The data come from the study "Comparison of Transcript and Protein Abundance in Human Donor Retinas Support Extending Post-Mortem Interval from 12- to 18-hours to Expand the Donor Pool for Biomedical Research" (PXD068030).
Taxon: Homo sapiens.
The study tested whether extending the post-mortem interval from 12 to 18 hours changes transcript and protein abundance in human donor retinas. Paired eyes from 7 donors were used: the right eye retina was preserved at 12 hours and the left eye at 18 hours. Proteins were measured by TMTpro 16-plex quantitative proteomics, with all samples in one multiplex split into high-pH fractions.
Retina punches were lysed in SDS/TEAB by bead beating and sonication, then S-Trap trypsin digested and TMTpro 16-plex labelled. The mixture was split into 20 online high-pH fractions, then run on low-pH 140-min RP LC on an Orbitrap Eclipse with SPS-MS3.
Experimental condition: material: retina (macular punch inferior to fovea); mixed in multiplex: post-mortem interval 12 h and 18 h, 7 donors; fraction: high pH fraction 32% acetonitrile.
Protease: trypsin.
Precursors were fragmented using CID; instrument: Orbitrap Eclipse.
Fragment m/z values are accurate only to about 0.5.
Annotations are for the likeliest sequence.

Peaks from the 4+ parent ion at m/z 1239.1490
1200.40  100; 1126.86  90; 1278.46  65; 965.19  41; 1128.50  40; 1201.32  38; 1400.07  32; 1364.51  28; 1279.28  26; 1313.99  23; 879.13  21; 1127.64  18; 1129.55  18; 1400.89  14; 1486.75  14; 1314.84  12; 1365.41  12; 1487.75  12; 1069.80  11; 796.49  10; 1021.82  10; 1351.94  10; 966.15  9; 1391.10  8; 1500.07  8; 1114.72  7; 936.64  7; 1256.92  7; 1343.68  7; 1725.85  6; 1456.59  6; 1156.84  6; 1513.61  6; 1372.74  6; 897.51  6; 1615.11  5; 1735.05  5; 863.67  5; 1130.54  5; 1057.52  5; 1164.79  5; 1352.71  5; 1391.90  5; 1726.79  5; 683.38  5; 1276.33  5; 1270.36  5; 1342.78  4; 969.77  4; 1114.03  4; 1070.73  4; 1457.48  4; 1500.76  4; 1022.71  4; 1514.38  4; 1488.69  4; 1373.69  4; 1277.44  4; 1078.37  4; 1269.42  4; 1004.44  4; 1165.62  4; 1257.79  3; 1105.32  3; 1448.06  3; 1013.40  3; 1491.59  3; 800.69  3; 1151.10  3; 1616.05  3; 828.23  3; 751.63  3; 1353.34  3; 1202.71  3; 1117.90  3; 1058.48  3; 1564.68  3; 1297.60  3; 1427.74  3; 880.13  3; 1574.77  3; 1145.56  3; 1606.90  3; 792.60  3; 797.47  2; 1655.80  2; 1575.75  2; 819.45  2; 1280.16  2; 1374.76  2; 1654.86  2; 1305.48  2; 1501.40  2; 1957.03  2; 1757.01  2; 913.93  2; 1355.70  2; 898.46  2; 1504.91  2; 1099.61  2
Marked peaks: [(1757.01, "y10"), (879.13, "y10++"), (965.19, "y12++ +GD"), (1021.82, "y13++ +L"), (1126.86, "y15++ +PL"), (1200.40, "y16++ +F"), (1313.99, "y18++ +NI"), (1364.51, "y19++ +T"), (1400.07, "y20++ +A"), (1500.07, "y22++ +SI"), (1615.11, "y24++ +TE"), (683.38, "b4"), (897.51, "b6 +IT"), (1057.52, "b7 +C(cam)"), (1128.50, "b8 +A"), (1372.74, "b10 +PF"), (1486.75, "b11 +N"), (1654.86, "b13 +PA"), (1725.85, "b14 +A"), (1278.46, "b22++"), (1351.94, "b23++ +F"), (796.49, "y4 or b5"), (898.46, "b6 13C"), (1058.48, "b7 13C"), (1129.55, "b8 13C"), (1373.69, "b10 13C"), (1487.75, "b11 13C"), (1655.80, "b13 13C"), (1726.79, "b14 13C")]
Top candidate: (tmtpro)-SGAYITC(cam)APFNPAATESIATNIFPLLGDPTSENK(tmtpro)TDEK(tmtpro) (99%)
Molecular formula: C201[13C]21H349N47[15N]6O71S; Theoretical neutral mass: 4952.5575 Da; Matched intensity: 60%; Backbone bonds with an ion: 17 of 37; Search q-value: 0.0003; Source protein: Reticulon-4 (RTN4, Q9NQC3); Organism: Homo sapiens